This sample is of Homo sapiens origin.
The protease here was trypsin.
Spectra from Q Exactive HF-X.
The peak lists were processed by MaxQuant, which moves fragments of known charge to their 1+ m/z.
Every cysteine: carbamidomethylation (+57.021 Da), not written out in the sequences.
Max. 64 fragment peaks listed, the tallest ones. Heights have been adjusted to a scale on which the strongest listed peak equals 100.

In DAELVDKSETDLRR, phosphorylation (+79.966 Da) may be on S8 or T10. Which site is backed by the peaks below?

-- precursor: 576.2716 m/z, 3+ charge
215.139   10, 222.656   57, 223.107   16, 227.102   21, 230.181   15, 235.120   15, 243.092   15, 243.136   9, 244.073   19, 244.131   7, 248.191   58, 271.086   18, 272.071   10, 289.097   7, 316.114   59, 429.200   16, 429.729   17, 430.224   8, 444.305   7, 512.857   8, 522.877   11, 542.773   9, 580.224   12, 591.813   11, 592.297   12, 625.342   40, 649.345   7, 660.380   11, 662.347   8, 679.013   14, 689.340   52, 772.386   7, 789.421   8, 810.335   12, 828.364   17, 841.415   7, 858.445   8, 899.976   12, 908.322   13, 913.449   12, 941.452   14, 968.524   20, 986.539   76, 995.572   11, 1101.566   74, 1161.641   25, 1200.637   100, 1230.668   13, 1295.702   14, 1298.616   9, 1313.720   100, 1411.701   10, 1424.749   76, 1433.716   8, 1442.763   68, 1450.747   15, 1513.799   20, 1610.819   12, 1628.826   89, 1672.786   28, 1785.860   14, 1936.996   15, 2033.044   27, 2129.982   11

Localization to S8 is in line with y5+ at 660.380 and y6+ at 789.421; localization to T10 is not. The modification is on S8: DAELVDKS(+79.97)ETDLRR.

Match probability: 98%
Annotated peaks: int(EL-CO) at 215.139 | y3++ at 222.656 | int(EL) at 243.136 | int(DK) at 244.131 | b3+ at 316.114 | b4+ at 429.200 | y7-H3PO4++ at 429.729 | y3+ at 444.305 | y5+ at 660.380 | y6+ at 789.421 | y7-H3PO4+ at 858.445 | y8-H3PO4+ at 986.539 | y9-H3PO4+ at 1101.566 | y10-H3PO4+ at 1200.637 | y10+ at 1298.616 | y11-H3PO4+ at 1313.720 | y11+ at 1411.701 | y12-H3PO4+ at 1442.763 | y13-H3PO4+ at 1513.799